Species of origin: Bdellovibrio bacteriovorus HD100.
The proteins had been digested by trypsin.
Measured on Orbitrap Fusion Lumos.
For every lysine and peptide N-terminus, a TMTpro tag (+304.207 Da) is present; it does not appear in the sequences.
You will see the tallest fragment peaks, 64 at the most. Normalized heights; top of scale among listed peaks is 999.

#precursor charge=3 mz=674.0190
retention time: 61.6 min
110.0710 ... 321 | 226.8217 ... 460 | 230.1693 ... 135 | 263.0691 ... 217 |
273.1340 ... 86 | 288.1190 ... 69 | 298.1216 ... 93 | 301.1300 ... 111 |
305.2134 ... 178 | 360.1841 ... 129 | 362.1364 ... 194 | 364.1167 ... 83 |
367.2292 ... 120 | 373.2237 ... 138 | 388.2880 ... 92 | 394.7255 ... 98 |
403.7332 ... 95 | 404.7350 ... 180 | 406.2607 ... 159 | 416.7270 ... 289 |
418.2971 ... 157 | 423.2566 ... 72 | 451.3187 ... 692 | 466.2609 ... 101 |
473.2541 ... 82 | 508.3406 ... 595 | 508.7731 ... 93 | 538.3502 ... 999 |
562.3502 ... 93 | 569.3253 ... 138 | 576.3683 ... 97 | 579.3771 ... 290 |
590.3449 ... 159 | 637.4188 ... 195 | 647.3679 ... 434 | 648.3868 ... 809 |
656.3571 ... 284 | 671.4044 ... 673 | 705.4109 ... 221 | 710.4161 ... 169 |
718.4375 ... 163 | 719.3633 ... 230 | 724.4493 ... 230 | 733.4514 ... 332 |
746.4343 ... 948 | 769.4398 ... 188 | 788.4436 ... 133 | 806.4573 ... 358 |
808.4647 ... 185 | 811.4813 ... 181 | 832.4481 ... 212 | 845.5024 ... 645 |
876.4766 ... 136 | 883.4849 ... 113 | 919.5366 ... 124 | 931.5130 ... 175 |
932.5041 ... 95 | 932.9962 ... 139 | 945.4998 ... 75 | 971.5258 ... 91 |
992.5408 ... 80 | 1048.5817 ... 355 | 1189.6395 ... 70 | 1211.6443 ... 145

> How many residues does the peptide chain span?
The peptide has 12 residues.

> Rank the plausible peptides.
TLEPMSAEM[Oxidation]MQK
Match probability: 0.98

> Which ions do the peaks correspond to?
305.2134: cleaved tag | 406.2607: b1 | 451.3187: y1 | 562.3502: y2-NH3 | 579.3771: y2 | 648.3868: b3 | 710.4161: y3 | 876.4766: b5 | 945.4998: b6-H2O
Probable co-eluting peptide: GLDGVVM[Oxidation]DTSSVSK, charge 3, m/z 673.70; its peaks: 538.3502: y2 | 590.3449: b3 | 637.4188: y3 | 647.3679: b4 | 724.4493: y4 | 746.4343: b5 | 811.4813: y5 | 845.5024: b6 | 992.5408: b7